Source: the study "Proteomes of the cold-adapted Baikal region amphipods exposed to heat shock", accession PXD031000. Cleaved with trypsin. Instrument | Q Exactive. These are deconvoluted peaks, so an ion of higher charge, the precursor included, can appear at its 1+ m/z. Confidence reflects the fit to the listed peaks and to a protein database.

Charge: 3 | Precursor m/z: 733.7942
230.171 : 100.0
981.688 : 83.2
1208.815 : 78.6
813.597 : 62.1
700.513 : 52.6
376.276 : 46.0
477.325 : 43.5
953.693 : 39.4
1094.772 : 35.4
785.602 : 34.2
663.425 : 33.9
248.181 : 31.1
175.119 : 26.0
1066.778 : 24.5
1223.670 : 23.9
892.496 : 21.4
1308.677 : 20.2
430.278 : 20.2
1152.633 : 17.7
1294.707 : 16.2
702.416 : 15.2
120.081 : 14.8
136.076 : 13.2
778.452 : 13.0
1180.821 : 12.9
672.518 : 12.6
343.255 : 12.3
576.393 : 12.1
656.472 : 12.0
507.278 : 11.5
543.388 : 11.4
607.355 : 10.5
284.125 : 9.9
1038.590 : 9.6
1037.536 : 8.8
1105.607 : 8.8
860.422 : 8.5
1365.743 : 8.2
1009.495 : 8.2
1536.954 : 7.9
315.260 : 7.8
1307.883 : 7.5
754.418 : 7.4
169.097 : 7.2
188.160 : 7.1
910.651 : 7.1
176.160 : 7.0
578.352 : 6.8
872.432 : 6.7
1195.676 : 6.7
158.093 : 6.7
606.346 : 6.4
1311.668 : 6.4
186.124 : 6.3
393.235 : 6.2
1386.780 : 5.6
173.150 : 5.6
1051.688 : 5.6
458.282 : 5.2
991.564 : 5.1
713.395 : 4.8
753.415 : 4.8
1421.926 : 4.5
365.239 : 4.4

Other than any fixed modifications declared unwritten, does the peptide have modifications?
Yes. Reportable: a TMT 6/10/11-plex tag on the N-terminus, a TMT 6/10/11-plex tag on K2 and a TMT 6/10/11-plex tag on K14.

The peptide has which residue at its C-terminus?
K, lysine.

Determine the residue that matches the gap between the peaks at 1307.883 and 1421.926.
The distance between the peaks is 114.043, which fits the residue mass of asparagine (N), 114.043.

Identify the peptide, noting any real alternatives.
[TMT6plex]-LK[TMT6plex]IPAINVNDSVTK[TMT6plex]
Posterior probability: 99%

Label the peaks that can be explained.
169.097 (internal-PA) | 230.171 (tag ion) | 315.260 (a(1)) | 343.255 (b(1)) | 376.276 (y(1)) | 477.325 (y(2)) | 576.393 (y(3)) | 663.425 (y(4)) | 672.518 (a(2)) | 700.513 (b(2)) | 778.452 (y(5)) | 785.602 (a(3)) | 813.597 (b(3)) | 892.496 (y(6)) | 910.651 (b(4)) | 953.693 (a(5)) | 981.688 (b(5)) | 991.564 (y(7)) | 1066.778 (a(6)) | 1094.772 (b(6)) | 1105.607 (y(8)) | 1180.821 (a(7)) | 1208.815 (b(7)) | 1307.883 (b(8)) | 1386.780 (y(11)) | 1421.926 (b(9)) | 1536.954 (b(10))

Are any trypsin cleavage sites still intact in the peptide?
Yes, 1; the enzyme did not cut after K2.

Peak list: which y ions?
y1, y2, y3, y4, y5, y6, y7, y8 and y11.